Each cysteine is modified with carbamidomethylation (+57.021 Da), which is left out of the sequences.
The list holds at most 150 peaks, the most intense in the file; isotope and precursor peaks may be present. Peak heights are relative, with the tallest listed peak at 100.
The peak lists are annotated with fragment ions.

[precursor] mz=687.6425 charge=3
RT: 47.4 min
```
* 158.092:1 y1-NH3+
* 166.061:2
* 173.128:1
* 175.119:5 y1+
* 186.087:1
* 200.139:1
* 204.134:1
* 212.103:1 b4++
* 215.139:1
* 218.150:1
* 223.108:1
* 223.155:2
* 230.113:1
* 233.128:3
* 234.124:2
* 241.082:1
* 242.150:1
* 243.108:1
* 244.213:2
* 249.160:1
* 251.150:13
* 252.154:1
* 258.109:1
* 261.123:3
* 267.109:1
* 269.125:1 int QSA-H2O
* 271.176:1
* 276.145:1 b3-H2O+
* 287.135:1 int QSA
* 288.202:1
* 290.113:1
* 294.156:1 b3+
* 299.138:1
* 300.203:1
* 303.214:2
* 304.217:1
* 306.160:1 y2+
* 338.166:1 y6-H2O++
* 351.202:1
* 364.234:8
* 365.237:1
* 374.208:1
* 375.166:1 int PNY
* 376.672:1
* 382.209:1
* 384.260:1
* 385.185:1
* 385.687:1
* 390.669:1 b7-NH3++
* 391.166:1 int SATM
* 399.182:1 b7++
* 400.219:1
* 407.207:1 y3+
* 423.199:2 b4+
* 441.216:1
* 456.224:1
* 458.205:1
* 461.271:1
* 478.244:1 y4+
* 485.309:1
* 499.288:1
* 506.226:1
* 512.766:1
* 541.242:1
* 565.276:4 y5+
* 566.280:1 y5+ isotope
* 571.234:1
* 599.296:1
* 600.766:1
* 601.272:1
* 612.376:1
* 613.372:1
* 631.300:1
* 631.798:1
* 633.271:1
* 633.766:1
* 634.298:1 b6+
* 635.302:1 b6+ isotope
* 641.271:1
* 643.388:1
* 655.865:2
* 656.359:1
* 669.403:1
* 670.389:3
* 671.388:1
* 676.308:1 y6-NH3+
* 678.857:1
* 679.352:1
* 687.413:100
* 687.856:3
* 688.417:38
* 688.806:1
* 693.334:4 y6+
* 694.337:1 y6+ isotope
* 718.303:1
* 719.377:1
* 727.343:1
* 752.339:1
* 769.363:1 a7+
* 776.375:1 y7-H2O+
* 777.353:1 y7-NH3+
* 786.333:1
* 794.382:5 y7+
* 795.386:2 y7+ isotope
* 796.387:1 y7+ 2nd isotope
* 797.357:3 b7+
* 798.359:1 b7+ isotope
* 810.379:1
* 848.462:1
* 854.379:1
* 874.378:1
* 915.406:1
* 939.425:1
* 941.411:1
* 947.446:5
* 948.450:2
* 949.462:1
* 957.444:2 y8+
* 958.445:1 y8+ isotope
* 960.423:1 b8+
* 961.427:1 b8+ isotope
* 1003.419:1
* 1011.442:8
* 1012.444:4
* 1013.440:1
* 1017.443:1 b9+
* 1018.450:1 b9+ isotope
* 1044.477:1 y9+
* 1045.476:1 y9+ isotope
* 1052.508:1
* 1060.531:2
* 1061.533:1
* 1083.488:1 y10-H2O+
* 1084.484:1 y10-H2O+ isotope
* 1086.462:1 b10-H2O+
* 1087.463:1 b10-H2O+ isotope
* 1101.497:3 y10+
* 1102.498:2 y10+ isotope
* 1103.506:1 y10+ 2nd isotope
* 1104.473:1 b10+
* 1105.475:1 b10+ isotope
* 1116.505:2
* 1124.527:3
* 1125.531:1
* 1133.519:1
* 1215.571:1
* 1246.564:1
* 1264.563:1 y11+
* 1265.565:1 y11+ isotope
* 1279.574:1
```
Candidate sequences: {"GVHEPNYYGSYTQSATMR": "secure, 99%"}
Molecular formula: C89H129N25O30S | Matched intensity: 19% | Bonds covered: 14 of 17 | Order not shown by the fragments: G1-H3, P5-N6

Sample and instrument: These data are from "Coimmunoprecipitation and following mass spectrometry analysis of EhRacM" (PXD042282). Sample from Entamoeba histolytica HM-1:IMSS. Recorded for this sample: strain: HM-1:IMSS; material: trophozoites; genotype: empty vector (pEhEx-HA mock); treatment: DSP crosslinking; medium: BIS medium; extract: anti-HA co-immunoprecipitation eluate. The protease here was trypsin. The instrument in this experiment was Orbitrap Fusion Lumos.